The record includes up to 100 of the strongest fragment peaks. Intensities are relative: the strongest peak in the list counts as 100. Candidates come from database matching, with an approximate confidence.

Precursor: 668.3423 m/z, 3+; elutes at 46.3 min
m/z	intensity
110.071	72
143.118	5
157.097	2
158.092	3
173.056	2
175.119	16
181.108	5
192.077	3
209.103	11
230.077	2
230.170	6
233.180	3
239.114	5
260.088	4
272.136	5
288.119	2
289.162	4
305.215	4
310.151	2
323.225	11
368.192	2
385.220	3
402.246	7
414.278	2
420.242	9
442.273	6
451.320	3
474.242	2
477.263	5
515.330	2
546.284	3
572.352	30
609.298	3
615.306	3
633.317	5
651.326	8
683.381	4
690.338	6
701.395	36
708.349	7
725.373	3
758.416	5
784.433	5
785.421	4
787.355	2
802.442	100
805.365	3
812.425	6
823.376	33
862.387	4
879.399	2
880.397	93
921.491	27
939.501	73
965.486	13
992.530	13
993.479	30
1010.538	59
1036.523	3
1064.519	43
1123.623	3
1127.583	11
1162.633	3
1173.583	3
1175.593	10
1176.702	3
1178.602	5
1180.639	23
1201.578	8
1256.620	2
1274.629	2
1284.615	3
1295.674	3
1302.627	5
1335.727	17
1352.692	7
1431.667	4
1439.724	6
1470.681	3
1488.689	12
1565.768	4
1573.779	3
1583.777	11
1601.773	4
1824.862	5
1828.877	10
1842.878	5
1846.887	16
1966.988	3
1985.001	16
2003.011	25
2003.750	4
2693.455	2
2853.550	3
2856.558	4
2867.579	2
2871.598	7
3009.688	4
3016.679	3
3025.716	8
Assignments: 175.119 y1; 289.162 y2; 402.246 y3; 515.330 y4; 572.352 y5; 701.395 y6; 802.442 y7; 939.501 y8; 1010.538 y9; 1123.623 y10; 1180.639 y11; 1295.674 y12; 1352.692 y13; 1439.724 y14; 1583.777 y16; 420.242 b1; 477.263 b2; 651.326 b4; 708.349 b5; 823.376 b6; 880.397 b7; 993.479 b8; 1064.519 b9; 1201.578 b10; 1302.627 b11; 1431.667 b12; 1488.689 b13; 1601.773 b14; 158.092 y1-17; 272.136 y2-17; 385.220 y3-17; 683.381 y6-18; 784.433 y7-18; 785.421 y7-17; 921.491 y8-18; 992.530 y9-18; 1162.633 y11-18; 1565.768 y16-18; 546.284 b3-18; 633.317 b4-18; 690.338 b5-18; 805.365 b6-18; 862.387 b7-18; 1284.615 b11-18; 1470.681 b13-18; 965.486 a8; 1036.523 a9; 1173.583 a10; 1274.629 a11; 1573.779 a14; 2003.011 p; 173.056 int(GD); 181.108 int(AH-28); 209.103 int(AH); 230.077 int(GDG); 239.114 int(HT); 260.088 int(SGD); 288.119 int(TEG); 310.151 int(AHT); 110.071 imm H; 305.215 tag ion
Best match: (+304.21)-N(+0.98)GSSGDGIAHTEGILNR
Match confidence: 99%
Competing matches: none in contention
PTMs: a TMTpro tag on the N-terminus and deamidation on N1
Elemental formula: C76[13C]7H136N24[15N]2O31
Error: +0.5 ppm
Intensity explained: 81%
Backbone bonds with an ion: 16 of 16
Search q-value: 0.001
Neutral mass: 2002.005 Da

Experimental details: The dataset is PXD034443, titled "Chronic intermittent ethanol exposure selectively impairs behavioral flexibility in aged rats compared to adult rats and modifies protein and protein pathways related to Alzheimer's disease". Species of origin: Rattus norvegicus. The sample: material: hippocampus; time: young adult (8 weeks old at start); tmt mix: ethanol gavage and water gavage rats; fraction: 11. Cleavage enzyme: trypsin. Measured on Q Exactive HF.